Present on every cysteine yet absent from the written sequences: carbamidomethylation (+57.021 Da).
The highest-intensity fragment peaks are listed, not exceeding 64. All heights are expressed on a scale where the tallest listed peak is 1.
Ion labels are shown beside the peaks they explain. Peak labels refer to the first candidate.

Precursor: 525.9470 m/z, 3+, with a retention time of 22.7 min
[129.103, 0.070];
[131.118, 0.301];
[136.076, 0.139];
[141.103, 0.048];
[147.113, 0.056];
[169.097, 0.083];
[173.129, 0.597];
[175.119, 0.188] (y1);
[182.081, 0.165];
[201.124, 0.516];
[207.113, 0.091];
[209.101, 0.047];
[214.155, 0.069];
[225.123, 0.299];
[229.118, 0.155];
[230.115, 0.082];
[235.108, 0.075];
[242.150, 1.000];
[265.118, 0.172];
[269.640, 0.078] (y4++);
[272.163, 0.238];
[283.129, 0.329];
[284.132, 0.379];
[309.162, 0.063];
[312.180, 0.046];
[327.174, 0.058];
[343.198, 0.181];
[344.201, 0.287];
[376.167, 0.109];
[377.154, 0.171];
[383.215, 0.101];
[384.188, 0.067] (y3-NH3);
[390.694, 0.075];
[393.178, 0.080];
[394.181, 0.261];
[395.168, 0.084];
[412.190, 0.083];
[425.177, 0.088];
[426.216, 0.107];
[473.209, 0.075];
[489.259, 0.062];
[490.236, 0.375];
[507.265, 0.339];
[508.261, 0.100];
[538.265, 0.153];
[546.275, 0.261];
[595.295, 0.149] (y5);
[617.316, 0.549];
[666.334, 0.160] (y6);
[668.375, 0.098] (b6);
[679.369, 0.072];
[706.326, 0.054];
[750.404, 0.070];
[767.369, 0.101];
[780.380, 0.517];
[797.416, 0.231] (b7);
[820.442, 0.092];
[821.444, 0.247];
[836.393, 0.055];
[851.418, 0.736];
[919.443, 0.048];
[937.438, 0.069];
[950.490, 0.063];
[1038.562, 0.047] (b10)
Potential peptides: {"IRPTAEELAGHEPR": "90%"}
Mods: none
Formula: C67H110N22O22
Precursor mass error: +1.7 ppm
Backbone bonds with an ion: 6 of 13
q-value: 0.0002
Protein: Phosphoenolpyruvate carboxykinase (ATP) 1 (pckA1, Q2RKS7)
Residues: 137-150
Species: Moorella thermoacetica
Observed mass: 1574.819 Da
Peptide ends: one end was not made by the enzyme
Residues the ladder does not order: I1-E6, H11-P13

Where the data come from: Source species: Moorella thermoacetica ATCC 39073. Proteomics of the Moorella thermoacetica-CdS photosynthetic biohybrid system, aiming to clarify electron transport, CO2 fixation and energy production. Sample details: strain: ATCC 39073. The proteins were cleaved with trypsin. MS/MS on Orbitrap Fusion Lumos, fragmentation by HCD.